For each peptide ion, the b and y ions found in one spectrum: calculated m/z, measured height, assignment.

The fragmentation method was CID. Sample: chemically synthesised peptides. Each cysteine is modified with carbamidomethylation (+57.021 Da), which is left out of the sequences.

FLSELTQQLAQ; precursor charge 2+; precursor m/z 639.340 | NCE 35
218.114 | 18 = y_2
261.160 | 15 = b_2
331.198 | 11 = y_3
348.192 | 7 = b_3
459.256 | 39 = y_4
477.234 | 12 = b_4
587.315 | 57 = y_5
590.318 | 64 = b_5
688.362 | 82 = y_6
691.366 | 34 = b_6
801.446 | 29 = y_7
819.425 | 30 = b_7
930.489 | 14 = y_8
947.483 | 24 = b_8
1017.521 | 29 = y_9
1060.567 | 46 = b_9
1130.605 | 17 = y_10
1131.604 | 100 = b_10

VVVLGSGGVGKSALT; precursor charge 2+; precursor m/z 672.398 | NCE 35
199.144 | 1 = b_2
233.150 | 5 = y_2
298.213 | 3 = b_3
304.187 | 1 = y_3
391.219 | 1 = y_4
411.297 | 2 = b_4
467.254 | 1 = y_11++
468.318 | 1 = b_5
477.293 | 1 = b_11++
519.314 | 2 = y_5
520.809 | 7 = b_12++
523.796 | 1 = y_12++
555.350 | 2 = b_6
556.327 | 48 = b_13++
573.330 | 3 = y_13++
576.335 | 7 = y_6
612.372 | 2 = b_7
612.869 | 100 = b_14++
622.864 | 1 = y_14++
675.404 | 1 = y_7
732.425 | 2 = y_8
768.461 | 9 = b_9
789.446 | 3 = y_9
825.483 | 3 = b_10
876.479 | 1 = y_10
933.500 | 5 = y_11
953.578 | 5 = b_11
1040.610 | 3 = b_12
1046.584 | 2 = y_12
1111.647 | 41 = b_13
1145.652 | 1 = y_13
1224.731 | 2 = b_14

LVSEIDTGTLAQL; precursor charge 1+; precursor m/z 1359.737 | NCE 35
429.234 | 3 = b_4
444.282 | 6 = y_4
542.318 | 17 = b_5
545.329 | 3 = y_5
602.351 | 14 = y_6
657.345 | 20 = b_6
703.398 | 34 = y_7
758.393 | 31 = b_7
815.415 | 17 = b_8
818.425 | 47 = y_8
916.462 | 55 = b_9
931.509 | 27 = y_9
1029.546 | 80 = b_10
1060.552 | 4 = y_10
1100.583 | 100 = b_11
1147.584 | 18 = y_11
1228.642 | 47 = b_12
1246.652 | 2 = y_12

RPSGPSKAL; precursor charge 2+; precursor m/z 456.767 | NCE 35
132.102 | 1 = y_1
199.611 | 1 = b_4++
203.139 | 15 = y_2
248.137 | 1 = b_5++
254.161 | 12 = b_2
291.653 | 1 = b_6++
330.190 | 1 = y_7++
331.234 | 3 = y_3
341.193 | 2 = b_3
355.701 | 18 = b_7++
378.716 | 1 = y_8++
391.219 | 100 = b_8++
398.215 | 5 = b_4
418.266 | 1 = y_4
495.267 | 2 = b_5
515.319 | 1 = y_5
572.340 | 2 = y_6
582.299 | 34 = b_6
659.372 | 4 = y_7
710.394 | 45 = b_7
756.425 | 3 = y_8
781.432 | 2 = b_8